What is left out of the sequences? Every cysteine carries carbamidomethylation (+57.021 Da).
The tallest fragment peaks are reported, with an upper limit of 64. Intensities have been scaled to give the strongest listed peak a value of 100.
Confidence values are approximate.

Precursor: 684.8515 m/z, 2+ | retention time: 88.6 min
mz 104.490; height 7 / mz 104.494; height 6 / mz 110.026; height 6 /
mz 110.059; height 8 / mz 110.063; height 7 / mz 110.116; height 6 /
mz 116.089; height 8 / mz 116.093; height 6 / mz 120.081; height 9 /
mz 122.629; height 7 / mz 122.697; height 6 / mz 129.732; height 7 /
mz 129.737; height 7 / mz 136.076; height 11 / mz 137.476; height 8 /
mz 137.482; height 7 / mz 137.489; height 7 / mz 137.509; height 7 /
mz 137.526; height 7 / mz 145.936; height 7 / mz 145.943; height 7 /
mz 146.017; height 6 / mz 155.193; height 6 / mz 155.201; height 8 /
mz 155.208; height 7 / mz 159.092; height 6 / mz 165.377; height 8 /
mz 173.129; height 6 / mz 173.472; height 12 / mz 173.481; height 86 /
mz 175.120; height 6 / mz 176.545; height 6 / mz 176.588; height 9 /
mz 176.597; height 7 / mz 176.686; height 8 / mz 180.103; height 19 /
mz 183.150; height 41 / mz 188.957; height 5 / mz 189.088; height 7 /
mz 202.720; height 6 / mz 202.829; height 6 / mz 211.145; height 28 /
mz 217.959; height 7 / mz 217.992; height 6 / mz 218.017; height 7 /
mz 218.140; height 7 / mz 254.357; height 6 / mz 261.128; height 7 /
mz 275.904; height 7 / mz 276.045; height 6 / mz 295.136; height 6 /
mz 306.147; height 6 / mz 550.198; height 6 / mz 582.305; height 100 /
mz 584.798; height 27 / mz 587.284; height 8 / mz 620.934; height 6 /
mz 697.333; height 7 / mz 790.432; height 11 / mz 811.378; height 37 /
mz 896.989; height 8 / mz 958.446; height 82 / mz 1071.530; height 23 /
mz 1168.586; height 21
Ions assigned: {"175.120": "y1", "582.305": "y4", "697.333": "y5", "811.378": "y6", "958.446": "y7", "1071.530": "y8", "1168.586": "y9", "584.798": "y9^2+", "173.129": "a2", "587.284": "int(PLFND)", "120.081": "F immonium", "136.076": "Y immonium"}
What it could be:
* LSPLFNDPYFR 0.99
Modifications: none
Elemental formula: C66H93N15O17
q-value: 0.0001
Protein: Homocysteine biosynthesis enzyme sulfur-incorporation domain-containing protein (DVU_2938, Q727B7)
Position in protein: 207-217
Organism: Nitratidesulfovibrio vulgaris

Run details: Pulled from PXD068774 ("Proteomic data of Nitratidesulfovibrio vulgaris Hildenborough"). This one is from Nitratidesulfovibrio vulgaris str. Hildenborough. Sample conditions: strain: Hildenborough DSM 644; material: whole cell pellet; treatment: no sulfamethoxazole; dose: 0 µM; medium: hydrogen, acetate, sulfate; time: day 31, late stationary phase; extract: tryptic digest of crude extract. Digestion was done with trypsin. The spectra come from Orbitrap Fusion, and fragmentation was by HCD.